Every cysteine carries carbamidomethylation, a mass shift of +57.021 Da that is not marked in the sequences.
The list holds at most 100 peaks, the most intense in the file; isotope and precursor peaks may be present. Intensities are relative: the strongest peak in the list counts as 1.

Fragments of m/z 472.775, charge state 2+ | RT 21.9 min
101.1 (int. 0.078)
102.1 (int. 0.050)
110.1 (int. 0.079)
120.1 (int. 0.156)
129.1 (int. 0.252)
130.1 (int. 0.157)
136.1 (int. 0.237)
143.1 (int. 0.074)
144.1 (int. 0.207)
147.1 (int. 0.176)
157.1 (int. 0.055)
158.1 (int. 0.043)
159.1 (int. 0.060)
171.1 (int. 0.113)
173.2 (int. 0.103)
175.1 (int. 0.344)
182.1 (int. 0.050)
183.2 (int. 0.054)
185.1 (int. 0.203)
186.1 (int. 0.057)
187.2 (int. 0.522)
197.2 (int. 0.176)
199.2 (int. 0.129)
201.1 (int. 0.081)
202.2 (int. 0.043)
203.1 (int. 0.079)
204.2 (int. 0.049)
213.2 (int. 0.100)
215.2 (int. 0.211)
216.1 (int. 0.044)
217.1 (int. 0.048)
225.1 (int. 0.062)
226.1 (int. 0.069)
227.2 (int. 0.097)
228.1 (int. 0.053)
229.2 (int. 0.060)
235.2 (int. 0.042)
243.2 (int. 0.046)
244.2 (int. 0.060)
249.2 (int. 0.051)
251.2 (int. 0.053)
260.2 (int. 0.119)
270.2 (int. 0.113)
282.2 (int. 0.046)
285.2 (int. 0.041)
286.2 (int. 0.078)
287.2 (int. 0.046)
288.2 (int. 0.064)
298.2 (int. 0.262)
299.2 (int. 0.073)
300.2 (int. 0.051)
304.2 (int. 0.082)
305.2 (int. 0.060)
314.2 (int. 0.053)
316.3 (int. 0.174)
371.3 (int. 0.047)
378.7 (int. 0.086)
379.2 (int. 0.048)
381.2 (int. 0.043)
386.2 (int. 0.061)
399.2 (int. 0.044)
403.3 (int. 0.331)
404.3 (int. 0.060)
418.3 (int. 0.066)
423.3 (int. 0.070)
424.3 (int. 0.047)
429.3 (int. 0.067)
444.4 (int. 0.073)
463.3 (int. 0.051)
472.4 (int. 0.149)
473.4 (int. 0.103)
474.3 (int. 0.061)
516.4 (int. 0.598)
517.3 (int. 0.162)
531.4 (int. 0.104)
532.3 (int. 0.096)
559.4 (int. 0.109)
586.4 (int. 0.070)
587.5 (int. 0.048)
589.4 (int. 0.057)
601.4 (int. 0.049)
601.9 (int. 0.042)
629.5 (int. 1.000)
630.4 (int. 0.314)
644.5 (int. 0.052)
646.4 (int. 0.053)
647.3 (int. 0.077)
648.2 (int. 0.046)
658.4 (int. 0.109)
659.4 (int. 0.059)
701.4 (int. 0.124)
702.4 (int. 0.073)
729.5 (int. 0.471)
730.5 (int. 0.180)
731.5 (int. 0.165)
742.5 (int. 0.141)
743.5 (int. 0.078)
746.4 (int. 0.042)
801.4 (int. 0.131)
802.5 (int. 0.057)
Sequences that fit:
#1 DSILIVER (0.99)
Chemical formula: C41H73N11O14 | Matched intensity: 35% | Cleavages seen: 5 of 7 | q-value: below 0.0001 | Protein match: Peptidase S8 and S53 subtilisin kexin sedolisin (Nmar_0393, A9A590) | Position in protein: 252-259 | Protein's organism: Nitrosopumilus maritimus | Measured neutral mass: 943.535 Da | Residues the ladder does not order: D1-S2, E7-R8
Peak labels: 157.1 -> y1-H2O, 175.1 -> y1 or a2, 185.1 -> b2-H2O, 203.1 -> b2, 286.2 -> y2-H2O, 288.2 -> a3, 298.2 -> b3-H2O, 304.2 -> y2, 316.3 -> b3, 386.2 -> y3-NH3, 403.3 -> y3, 404.3 -> y3 isotope, 429.3 -> b4, 516.4 -> y4, 517.3 -> y4 isotope, 629.5 -> y5, 630.4 -> y5 isotope, 742.5 -> y6, 743.5 -> y6 isotope

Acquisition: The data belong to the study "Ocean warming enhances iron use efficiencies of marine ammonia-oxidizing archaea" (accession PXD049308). Derived from Nitrosopumilus maritimus SCM1. The sample: strain: SCM1; material: whole cells; medium: trace metal clean medium with 1 mM ammonia. Enzymatic digestion was performed using trypsin. Measurements were performed with Orbitrap Fusion as the instrument. MS2 resolution: low (0.5 m/z tolerance).